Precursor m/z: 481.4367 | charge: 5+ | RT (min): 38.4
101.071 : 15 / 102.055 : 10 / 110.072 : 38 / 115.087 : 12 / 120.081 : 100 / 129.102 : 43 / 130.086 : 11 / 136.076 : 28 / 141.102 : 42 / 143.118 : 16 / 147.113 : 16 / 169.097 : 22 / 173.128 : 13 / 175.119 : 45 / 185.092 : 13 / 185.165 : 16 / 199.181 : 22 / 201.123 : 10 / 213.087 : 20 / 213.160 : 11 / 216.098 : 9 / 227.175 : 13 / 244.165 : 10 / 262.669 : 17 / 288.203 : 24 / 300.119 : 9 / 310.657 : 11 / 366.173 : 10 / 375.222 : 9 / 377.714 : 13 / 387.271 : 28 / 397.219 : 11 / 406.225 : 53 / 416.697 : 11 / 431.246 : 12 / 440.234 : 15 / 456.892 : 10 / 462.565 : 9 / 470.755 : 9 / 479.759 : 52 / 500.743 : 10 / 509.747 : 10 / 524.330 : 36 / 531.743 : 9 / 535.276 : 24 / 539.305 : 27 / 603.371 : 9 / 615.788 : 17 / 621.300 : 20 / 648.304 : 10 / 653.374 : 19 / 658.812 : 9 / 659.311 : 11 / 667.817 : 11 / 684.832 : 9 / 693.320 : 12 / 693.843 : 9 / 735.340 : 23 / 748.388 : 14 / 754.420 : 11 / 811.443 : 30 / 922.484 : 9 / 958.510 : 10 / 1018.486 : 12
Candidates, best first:
1) APPRPC[Carbamidomethyl]HTTPDSQFGTEHVLR, 0.99
Chemical formula: C103H159N33O32S | Calculated mass: 2402.1550 Da | Error: -3.3 ppm | Cleavages seen: 11 of 20 | Protein: Extended synaptotagmin-1 (ESYT1, Q9BSJ8) | Protein's organism: Homo sapiens | Precursor neutral mass: 2402.147 Da | Residues whose order the peaks leave open: A1-P2, P3-T9, P10-D11, S12-Q13
Matched peaks: 120.081 (immonium F); 406.225 (y7^2+); 479.759 (y8^2+); 175.119 (y1); 141.102 (a2); 110.072 (immonium H); 524.330 (y4); 811.443 (y7); 387.271 (y3); 535.276 (y9-NH3^2+); 288.203 (y2); 169.097 (b2); 213.087 (internal-PD); 653.374 (y5); 262.669 (y4^2+); 615.788 (b11^2+); 185.165 (internal-VL-CO); 101.071 (immonium Q); 377.714 (y6^2+); 185.092 (internal-PD-CO); 1018.486 (b9); 397.219 (y7-H2O^2+); 754.420 (y6); 213.160 (internal-VL); 648.304 (internal-PRPC[Carbamidomethyl]H); 509.747 (b9^2+); 500.743 (b9-H2O^2+); 958.510 (y8); 102.055 (immonium E); 462.565 (y12^3+); 216.098 (internal-SQ); 470.755 (y8-H2O^2+); 684.832 (y12-NH3^2+); 300.119 (internal-PDS)

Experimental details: The origin of the sample is Homo sapiens. Fragmentation by HCD.